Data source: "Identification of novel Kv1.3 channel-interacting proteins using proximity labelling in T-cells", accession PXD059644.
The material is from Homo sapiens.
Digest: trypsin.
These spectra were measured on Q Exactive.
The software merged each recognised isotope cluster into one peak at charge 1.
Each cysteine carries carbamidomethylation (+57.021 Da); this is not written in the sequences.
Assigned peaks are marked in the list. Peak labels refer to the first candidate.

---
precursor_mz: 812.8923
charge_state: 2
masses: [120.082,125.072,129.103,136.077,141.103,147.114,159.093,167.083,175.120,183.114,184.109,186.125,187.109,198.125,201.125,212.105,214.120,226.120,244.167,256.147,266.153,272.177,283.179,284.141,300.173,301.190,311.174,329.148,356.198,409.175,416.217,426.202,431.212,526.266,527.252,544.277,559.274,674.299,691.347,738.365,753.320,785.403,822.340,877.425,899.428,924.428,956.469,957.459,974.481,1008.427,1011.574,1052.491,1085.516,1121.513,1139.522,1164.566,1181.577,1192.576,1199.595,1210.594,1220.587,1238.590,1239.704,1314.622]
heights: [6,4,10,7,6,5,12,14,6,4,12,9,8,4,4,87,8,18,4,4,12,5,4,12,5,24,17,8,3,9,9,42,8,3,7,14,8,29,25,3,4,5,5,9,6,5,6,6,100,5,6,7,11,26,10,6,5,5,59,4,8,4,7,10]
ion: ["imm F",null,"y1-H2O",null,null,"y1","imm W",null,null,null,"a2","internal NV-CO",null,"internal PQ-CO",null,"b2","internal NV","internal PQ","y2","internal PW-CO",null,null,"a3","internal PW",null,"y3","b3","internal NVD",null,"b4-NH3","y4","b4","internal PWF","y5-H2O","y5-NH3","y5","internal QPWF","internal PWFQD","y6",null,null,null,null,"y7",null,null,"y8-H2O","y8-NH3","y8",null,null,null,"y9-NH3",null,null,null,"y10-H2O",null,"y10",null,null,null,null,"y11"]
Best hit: PNVDPQPWFQDGPK
Probability correct: 0.99
Molecular formula: C75H105N19O22
Cleavages seen: 11 of 13
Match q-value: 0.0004
Protein's organism: Homo sapiens
Observed mass: 1623.770 Da
Residues whose order the peaks leave open: P1-N2, P5-Q6